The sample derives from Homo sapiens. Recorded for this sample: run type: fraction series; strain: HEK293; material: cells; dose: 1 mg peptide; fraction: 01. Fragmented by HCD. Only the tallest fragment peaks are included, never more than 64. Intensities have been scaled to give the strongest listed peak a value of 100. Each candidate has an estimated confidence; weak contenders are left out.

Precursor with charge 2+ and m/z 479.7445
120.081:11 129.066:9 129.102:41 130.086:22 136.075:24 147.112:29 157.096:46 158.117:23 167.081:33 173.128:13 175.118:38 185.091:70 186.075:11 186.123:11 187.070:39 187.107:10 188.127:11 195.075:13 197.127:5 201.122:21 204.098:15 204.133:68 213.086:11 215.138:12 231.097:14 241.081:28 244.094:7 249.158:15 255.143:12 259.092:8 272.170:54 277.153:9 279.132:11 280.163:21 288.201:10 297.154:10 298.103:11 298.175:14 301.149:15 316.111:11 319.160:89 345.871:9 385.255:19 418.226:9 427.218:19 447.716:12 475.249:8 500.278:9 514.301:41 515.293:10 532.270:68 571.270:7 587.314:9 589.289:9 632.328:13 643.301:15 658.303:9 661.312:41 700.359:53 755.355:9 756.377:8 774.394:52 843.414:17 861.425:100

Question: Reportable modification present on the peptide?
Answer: Yes. On the peptide: deamidation on N8.

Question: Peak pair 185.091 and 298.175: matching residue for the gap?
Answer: The gap amounts to 113.084; the matching residue is leucine or isoleucine (L/I) at residue mass 113.084.

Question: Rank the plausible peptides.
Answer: PSLEGGVN[Deamidated]GK (prob. 99%)

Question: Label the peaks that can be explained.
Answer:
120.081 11 unassigned
129.066 9 unassigned
129.102 41 y1-H2O
130.086 22 y1-NH3
136.075 24 unassigned
147.112 29 y1
157.096 46 a2
158.117 23 unassigned
167.081 33 b2-H2O
173.128 13 int SL-CO
175.118 38 unassigned
185.091 70 b2
186.075 11 unassigned
186.123 11 y2-H2O
187.070 39 int EG
187.107 10 y2-NH3
188.127 11 unassigned
195.075 13 unassigned
197.127 5 unassigned
201.122 21 int SL
204.098 15 unassigned
204.133 68 y2
213.086 11 unassigned
215.138 12 unassigned
231.097 14 unassigned
241.081 28 unassigned
244.094 7 int EGG
249.158 15 unassigned
255.143 12 unassigned
259.092 8 unassigned
272.170 54 unassigned
277.153 9 unassigned
279.132 11 unassigned
280.163 21 b3-H2O
288.201 10 unassigned
297.154 10 unassigned
298.103 11 unassigned
298.175 14 b3
301.149 15 y3-H2O
316.111 11 unassigned
319.160 89 y3
345.871 9 unassigned
385.255 19 unassigned
418.226 9 y4
427.218 19 b4
447.716 12 unassigned
475.249 8 y5
500.278 9 unassigned
514.301 41 unassigned
515.293 10 unassigned
532.270 68 y6
571.270 7 unassigned
587.314 9 unassigned
589.289 9 unassigned
632.328 13 unassigned
643.301 15 y7-H2O
658.303 9 unassigned
661.312 41 y7
700.359 53 unassigned
755.355 9 b8
756.377 8 unassigned
774.394 52 y8
843.414 17 y9-H2O
861.425 100 y9

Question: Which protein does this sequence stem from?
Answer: DNA (cytosine-5)-methyltransferase 1 (DNMT1, P26358), residues 447 to 456.